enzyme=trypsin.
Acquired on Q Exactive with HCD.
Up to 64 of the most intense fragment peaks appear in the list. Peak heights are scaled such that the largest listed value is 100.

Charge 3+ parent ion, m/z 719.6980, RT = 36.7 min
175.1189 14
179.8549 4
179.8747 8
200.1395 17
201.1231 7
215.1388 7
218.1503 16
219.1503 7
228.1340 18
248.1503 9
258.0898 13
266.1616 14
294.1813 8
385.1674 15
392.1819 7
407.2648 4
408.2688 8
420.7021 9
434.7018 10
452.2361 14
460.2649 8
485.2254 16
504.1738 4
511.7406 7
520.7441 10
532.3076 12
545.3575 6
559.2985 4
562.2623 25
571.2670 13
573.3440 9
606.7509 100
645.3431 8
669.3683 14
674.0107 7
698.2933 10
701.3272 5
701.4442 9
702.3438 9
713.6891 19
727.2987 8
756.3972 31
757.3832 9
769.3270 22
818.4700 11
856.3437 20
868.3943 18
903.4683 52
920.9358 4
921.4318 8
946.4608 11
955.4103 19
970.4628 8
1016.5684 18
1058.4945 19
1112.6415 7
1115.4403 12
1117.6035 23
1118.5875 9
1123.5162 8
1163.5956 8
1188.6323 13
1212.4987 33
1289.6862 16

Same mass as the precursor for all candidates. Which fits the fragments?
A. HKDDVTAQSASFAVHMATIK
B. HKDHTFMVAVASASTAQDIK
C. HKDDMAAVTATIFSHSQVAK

C, namely HKDDMAAVTATIFSHSQVAK. Matched b and y ions: 2 for A, 2 for B and 23 for C.

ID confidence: near certain, 99%
Peak assignments: 903.4683 y8, 756.3972 y7, 562.2623 b11-18^2, 1117.6035 y10, 769.3270 b7, 713.6891 precursor-18^3, 228.1340 int(QV), 868.3943 b8, 200.1395 y2-18, 1289.6862 y12, 485.2254 b9^2, 218.1503 y2, 385.1674 b7^2, 669.3683 y6, 452.2361 y8^2, 266.1616 b2, 571.2670 b11^2, 1188.6323 y11, 532.3076 y5, 946.4608 y18^2, 520.7441 b10^2, 434.7018 b8^2, 698.2933 b6, 248.1503 b2-18, 645.3431 y12^2, 921.4318 b17^2 isotope, 1123.5162 b11-18, 970.4628 b18^2, 674.0107 y19^3, 511.7406 b10-18^2, 215.1388 int(TI), 201.1231 y2-17, 920.9358 b17^2, 559.2985 y10^2